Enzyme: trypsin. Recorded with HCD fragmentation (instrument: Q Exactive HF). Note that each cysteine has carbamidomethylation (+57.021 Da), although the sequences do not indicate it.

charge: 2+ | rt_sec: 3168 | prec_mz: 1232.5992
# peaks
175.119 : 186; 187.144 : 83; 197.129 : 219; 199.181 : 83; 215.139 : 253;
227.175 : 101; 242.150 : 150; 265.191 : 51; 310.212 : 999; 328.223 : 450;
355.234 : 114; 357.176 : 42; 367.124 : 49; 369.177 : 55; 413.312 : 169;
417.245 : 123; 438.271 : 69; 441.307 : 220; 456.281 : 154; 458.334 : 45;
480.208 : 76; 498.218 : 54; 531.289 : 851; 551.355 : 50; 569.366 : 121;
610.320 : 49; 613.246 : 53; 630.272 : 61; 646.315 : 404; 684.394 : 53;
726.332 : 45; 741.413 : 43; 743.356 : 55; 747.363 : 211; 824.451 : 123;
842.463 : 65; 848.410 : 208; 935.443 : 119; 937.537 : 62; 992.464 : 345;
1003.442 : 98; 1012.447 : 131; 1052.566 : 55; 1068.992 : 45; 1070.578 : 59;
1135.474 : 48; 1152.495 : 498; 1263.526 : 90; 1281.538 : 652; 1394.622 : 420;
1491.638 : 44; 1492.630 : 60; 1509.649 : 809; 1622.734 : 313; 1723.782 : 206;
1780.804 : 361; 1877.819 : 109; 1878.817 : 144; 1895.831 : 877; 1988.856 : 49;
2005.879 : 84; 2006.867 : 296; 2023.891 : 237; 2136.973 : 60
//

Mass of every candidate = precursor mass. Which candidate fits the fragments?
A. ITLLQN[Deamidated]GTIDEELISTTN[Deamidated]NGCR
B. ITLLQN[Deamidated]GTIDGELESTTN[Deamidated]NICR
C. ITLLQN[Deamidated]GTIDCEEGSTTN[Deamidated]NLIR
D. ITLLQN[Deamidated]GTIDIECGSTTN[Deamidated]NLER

ITLLQN[Deamidated]GTIDIECGSTTN[Deamidated]NLER, candidate D.

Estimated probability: 95%
Fragment ions:
y1	175.119
y3	417.245
y4	531.289
y5	646.315
y6	747.363
y7	848.410
y8	935.443
y9	992.464
y10	1152.495
y11	1281.538
y12	1394.622
y13	1509.649
y14	1622.734
y15	1723.782
y16	1780.804
y17	1895.831
y18	2023.891
y18++	1012.447
y19	2136.973
y19++	1068.992
b2	215.139
b3	328.223
b4	441.307
b5	569.366
b6	684.394
b7	741.413
b8	842.463
b10	1070.578
y10-NH3	1135.474
y11-H2O	1263.526
y13-H2O	1491.638
y13-NH3	1492.630
y17-H2O	1877.819
y17-NH3	1878.817
y18-H2O	2005.879
y18-NH3	2006.867
y18-H2O++	1003.442
b2-H2O	197.129
b3-H2O	310.212
b5-H2O	551.355
b8-H2O	824.451
b9-H2O	937.537
b10-H2O	1052.566
a2	187.144
a4	413.312
internal-LL-CO	199.181
internal-LL	227.175
internal-LQ	242.150
internal-LLQ	355.234
internal-LQN[Deamidated]	357.176
internal-TLLQ	456.281